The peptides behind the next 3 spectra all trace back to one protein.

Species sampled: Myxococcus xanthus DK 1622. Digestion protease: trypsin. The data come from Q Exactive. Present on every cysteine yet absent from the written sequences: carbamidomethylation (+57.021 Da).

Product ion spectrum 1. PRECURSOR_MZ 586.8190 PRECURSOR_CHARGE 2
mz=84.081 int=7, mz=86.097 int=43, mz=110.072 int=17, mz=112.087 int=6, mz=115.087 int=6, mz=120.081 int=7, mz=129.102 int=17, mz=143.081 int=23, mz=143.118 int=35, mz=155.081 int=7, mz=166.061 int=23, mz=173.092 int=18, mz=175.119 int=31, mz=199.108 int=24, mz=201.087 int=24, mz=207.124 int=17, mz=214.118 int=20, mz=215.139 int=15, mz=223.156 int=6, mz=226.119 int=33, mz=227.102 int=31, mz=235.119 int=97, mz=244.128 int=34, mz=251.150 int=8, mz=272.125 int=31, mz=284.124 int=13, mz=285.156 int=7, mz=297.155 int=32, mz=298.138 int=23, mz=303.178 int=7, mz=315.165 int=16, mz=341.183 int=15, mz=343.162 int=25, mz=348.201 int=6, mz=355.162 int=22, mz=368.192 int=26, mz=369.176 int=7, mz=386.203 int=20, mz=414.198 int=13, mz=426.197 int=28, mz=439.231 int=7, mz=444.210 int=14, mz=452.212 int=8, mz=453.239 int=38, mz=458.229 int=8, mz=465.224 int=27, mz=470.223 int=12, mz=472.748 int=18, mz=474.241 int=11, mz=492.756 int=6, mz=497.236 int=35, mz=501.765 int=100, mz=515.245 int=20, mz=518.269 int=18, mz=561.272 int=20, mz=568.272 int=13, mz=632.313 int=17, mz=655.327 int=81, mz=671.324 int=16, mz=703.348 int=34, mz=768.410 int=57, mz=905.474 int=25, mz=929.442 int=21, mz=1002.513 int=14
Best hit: GIPHLHSQQR (high, 99%)
Explained peaks: 86.10: imm(L/I); 110.07: imm(H); 112.09: imm(R-NH3); 143.12: a2; 175.12: y1; 303.18: y2; 348.20: int IPH; 453.24: y7^2+; 492.76: y8-H2O^2+; 501.77: y8^2+; 518.27: y4; 655.33: y5; 768.41: y6; 905.47: y7
Apparently also in the isolation window: LEPEAASGGGGAR [z=2] - 474.24: y6; 561.27: y7; 632.31: y8; 703.35: y9; 929.44: y11

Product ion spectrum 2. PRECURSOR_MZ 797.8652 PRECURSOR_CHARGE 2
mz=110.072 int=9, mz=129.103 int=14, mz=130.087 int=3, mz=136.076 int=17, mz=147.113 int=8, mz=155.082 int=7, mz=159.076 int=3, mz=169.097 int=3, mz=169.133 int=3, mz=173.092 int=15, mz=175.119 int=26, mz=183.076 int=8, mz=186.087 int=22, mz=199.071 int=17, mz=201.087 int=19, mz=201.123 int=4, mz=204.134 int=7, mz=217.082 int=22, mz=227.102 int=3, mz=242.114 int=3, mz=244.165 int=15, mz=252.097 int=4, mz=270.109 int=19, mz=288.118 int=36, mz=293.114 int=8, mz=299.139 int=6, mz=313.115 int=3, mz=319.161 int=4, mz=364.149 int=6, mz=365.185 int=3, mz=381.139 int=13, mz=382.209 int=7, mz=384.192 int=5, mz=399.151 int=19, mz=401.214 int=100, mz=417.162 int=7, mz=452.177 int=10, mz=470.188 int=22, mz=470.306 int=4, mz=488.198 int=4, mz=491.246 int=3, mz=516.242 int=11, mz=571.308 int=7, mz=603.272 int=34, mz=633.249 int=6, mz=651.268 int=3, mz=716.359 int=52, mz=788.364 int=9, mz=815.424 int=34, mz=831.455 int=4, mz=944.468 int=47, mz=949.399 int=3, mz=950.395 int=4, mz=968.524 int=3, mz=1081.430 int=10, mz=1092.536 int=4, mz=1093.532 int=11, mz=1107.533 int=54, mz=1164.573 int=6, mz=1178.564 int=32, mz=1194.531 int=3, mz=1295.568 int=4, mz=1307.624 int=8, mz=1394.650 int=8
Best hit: EASEAYEVLSDPER (high, 99%)
Explained peaks: 136.08: imm(Y); 159.08: int AS; 173.09: a2; 175.12: y1; 183.08: b2-H2O; 199.07: int SE-H2O; 201.09: b2; 201.12: int LS; 217.08: int SE; 227.10: int PE; 270.11: b3-H2O; 288.12: b3; 293.11: int YE; 364.15: int EAY; 384.19: y3-NH3; 399.15: b4-H2O; 401.21: y3; 417.16: b4; 470.19: b5-H2O; 488.20: b5; 516.24: y4; 603.27: y5; 633.25: b6-H2O; 651.27: b6; 716.36: y6; 815.42: y7; 944.47: y8; 1107.53: y9; 1178.56: y10; 1307.62: y11; 1394.65: y12

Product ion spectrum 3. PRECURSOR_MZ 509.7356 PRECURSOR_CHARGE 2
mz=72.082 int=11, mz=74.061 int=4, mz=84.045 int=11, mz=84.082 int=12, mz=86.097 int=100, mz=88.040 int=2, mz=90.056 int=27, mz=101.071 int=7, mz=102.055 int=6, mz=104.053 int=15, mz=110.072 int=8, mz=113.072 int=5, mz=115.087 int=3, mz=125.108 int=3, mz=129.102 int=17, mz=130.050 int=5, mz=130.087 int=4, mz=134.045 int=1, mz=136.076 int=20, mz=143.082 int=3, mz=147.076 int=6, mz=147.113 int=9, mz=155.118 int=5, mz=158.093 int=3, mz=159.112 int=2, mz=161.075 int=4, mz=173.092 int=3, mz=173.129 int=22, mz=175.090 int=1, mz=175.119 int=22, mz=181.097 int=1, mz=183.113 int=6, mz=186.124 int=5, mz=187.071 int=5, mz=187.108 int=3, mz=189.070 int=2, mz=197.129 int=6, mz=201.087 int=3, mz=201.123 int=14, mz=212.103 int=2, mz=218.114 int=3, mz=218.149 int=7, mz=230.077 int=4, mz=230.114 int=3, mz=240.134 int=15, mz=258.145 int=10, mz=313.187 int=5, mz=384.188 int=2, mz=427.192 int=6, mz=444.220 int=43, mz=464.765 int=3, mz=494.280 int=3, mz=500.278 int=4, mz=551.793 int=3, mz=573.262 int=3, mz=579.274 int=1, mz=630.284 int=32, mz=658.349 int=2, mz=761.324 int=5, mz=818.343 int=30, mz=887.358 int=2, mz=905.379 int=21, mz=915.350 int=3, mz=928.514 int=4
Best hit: LSGMGEPGDR (high, 99%)
Explained peaks: 84.05: imm(E-H2O); 86.10: imm(L/I); 88.04: imm(D); 102.06: imm(E); 104.05: imm(M); 158.09: y1-NH3; 161.08: int GM-CO; 173.13: a2; 175.12: y1; 183.11: b2-H2O; 187.07: int GE; 189.07: int GM; 201.12: b2; 240.13: b3-H2O; 258.15: b3; 427.19: y4-NH3; 444.22: y4; 573.26: y5; 630.28: y6; 761.32: y7; 818.34: y8; 905.38: y9

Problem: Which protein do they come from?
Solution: Chaperone protein DnaJ (dnaJ, Q1DEA7).

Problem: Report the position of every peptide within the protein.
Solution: EASEAYEVLSDPER (54-67), LSGMGEPGDR (235-244), GIPHLHSQQR (316-325).

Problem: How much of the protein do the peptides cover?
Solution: 9% of the protein: 34 of 375 residues.